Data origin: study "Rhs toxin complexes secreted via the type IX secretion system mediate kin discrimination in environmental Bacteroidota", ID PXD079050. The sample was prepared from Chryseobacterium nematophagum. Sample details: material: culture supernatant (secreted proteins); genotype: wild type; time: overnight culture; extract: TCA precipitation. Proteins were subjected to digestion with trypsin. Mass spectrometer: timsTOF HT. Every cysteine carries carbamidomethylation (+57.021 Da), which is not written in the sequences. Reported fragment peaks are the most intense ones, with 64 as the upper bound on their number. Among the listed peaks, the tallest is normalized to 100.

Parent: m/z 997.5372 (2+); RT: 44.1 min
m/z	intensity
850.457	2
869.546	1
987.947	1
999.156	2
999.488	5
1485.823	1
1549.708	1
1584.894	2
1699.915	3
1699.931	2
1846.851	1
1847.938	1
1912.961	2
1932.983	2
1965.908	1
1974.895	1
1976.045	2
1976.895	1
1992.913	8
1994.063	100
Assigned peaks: 869.546 y8; 1485.823 y14; 1584.894 y15 +V; 1699.915 y16 +N(deam); 850.457 y16++; 1847.938 b17; 1994.063 p
What it could be:
* FFN(deam)VTNTGDKPLVLSNVK, fairly confident
Modified residues: deamidation on N3
Calculated mass: 1993.0520 Da
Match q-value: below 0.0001
Order not fixed by the main ion series: T5-K10, P11-V17